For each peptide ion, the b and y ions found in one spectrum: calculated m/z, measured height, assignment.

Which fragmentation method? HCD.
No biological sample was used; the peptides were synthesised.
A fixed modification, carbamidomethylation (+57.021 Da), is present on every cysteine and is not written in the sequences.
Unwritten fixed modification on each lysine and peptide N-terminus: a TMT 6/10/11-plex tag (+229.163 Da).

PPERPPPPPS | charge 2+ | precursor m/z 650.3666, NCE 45
203.1026 (41) = y2+
300.1554 (100) = y3+
327.2230 (15) = b1+
397.2082 (100) = y4+
403.7397 (17) = b5++
452.2661 (21) = b6++
494.2609 (53) = y5+
500.7925 (36) = b7++
549.3189 (16) = b8++
553.3184 (33) = b3+
591.3137 (47) = y6+
709.4194 (5) = b4+
747.4148 (13) = y7+
973.5101 (16) = y9+

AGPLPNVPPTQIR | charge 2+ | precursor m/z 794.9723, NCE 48
175.1190 (62) = y1+
288.2030 (11) = y2+
301.2073 (82) = b1+
358.2288 (100) = b2+
416.2616 (7) = y3+
455.2816 (22) = b3+
568.3656 (57) = b4+
614.3621 (8) = y5+
665.4184 (2) = b5+
711.4148 (23) = y6+
779.4613 (28) = b6+
810.4832 (3) = y7+
878.5297 (3) = b7+
924.5261 (2) = y8+
1021.5789 (5) = y9+

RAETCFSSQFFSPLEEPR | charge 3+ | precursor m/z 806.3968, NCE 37
175.1190 (25) = y1+
193.6393 (2) = b1++
272.1717 (100) = y2+
344.2030 (3) = b4++
370.7005 (16) = y6++
386.2713 (5) = b1+
401.2143 (18) = y3+
424.2183 (27) = b5++
497.7525 (23) = b6++
530.2569 (12) = y4+
541.2686 (29) = b7++
584.7845 (27) = b8++
586.3510 (8) = b3+
643.3409 (16) = y5+
648.8138 (81) = b9++
722.3480 (32) = b10++
740.3937 (73) = y6+
795.8823 (12) = b11++
827.4258 (53) = y7+
839.3983 (11) = b12++
974.4942 (46) = y8+
994.4977 (5) = b6+
1081.5298 (5) = b7+
1121.5626 (28) = y9+
1168.5618 (9) = b8+
1249.6212 (7) = y10+
1296.6204 (12) = b9+
1336.6532 (6) = y11+

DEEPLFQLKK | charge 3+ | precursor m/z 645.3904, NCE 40
345.1971 (41) = b1+
367.2704 (4) = y2++
376.2757 (45) = y1+
423.8125 (9) = y3++
474.2397 (46) = b2+
487.8418 (10) = y4++
561.3760 (16) = y5++
603.2823 (100) = b3+
617.9180 (4) = y6++
666.4444 (51) = y7++
700.3351 (21) = b4+
730.9657 (6) = y8++
733.5336 (20) = y2+
779.9477 (9) = b9++
795.4870 (7) = y9++
813.4192 (40) = b5+
846.6177 (17) = y3+
960.4876 (23) = b6+
974.6763 (16) = y4+
1088.5461 (23) = b7+
1121.7446 (13) = y5+
1201.6302 (10) = b8+
1234.8287 (4) = y6+
1331.8815 (10) = y7+

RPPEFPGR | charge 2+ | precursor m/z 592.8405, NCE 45
175.1190 (78) = y1+
232.1404 (4) = y2+
329.1932 (39) = y3+
351.6821 (6) = y6++
355.2133 (26) = b4++
386.2713 (54) = b1+
400.2085 (7) = y7++
428.7476 (5) = b5++
476.2616 (60) = y4+
477.2740 (16) = b6++
483.3241 (1) = b2+
505.7847 (4) = b7++
580.3768 (2) = b3+
605.3042 (8) = y5+
702.3569 (27) = y6+
709.4194 (22) = b4+
799.4097 (100) = y7+
856.4879 (5) = b5+